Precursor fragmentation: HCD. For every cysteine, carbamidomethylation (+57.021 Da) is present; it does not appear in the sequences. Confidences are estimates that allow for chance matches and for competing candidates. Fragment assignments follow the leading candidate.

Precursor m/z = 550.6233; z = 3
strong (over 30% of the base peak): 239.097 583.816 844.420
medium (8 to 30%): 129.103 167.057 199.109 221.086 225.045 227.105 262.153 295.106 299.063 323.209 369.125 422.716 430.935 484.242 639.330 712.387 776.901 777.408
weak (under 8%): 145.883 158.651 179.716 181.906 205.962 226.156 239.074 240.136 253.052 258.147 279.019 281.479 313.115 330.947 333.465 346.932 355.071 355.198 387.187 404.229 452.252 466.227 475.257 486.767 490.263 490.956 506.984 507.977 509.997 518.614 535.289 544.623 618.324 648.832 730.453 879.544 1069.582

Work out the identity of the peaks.
a2 at 199.109 | internal PK at 226.156 | b2 at 227.105 | internal EK-H2O at 240.136 | internal EK at 258.147 | y2 at 262.153 | internal PPK at 323.209 | b3 at 355.198 | internal EKE at 387.187 | y7 2+ at 422.716 | b8 2+ at 452.252 | b4-H2O at 466.227 | y12 3+ at 475.257 | b4 at 484.242 | y8 2+ at 486.767 | y4 at 490.263 | y9 2+ at 535.289 | p-H2O 3+ at 544.623 | y10 2+ at 583.816 | y5 at 618.324 | y11-H2O 2+ at 639.330 | y12 2+ at 712.387 | y13 2+ at 776.901 | y13 2+ isotope at 777.408 | y7 at 844.420 | y9 at 1069.582

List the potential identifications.
1. PEKEPPKPEQVESR, probability 99%